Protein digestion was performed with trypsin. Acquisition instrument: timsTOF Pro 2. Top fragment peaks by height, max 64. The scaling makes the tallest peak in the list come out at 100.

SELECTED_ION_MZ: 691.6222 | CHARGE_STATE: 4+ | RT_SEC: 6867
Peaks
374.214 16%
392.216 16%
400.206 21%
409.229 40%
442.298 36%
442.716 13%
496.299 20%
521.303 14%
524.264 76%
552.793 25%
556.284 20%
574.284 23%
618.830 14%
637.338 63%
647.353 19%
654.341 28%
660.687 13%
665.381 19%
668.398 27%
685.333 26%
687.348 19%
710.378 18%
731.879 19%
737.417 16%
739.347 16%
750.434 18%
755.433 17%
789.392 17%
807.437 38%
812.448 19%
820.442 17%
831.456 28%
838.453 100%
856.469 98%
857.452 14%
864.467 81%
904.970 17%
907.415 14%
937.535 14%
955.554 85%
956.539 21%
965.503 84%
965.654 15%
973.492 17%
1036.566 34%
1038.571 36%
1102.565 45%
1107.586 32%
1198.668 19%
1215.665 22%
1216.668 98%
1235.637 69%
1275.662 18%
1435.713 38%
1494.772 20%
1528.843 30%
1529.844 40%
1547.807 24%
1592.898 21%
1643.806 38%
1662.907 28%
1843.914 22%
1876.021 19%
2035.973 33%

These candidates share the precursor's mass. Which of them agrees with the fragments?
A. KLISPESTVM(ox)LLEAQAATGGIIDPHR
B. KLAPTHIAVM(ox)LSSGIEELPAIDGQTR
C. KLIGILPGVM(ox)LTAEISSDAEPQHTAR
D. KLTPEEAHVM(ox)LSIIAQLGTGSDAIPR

Answer: A (KLISPESTVM(ox)LLEAQAATGGIIDPHR). Number of matched b and y ions: 21 for A, 1 for B, 0 for C and 1 for D.

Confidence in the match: 99%
Peaks accounted for: 838.453: b8-H2O+ | 856.469: b8+ | 955.554: b9+ | 965.503: y9+ | 864.467: y8+ | 524.264: y4+ | 1235.637: y12+ | 637.338: y5+ | 1102.565: b10+ | 409.229: y3+ | 1529.844: b14+ isotope | 807.437: y7+ | 1435.713: y14+ | 442.298: b4+ | 1036.566: y10+ | 1107.586: y11+ | 1528.843: b14+ | 831.456: y16++ | 668.398: b6+ | 1215.665: b11+ | 750.434: y6+ | 755.433: b7+ | 904.970: y17++ | 820.442: b15-NH3++ | 737.417: b7-H2O+ | 937.535: b9-H2O+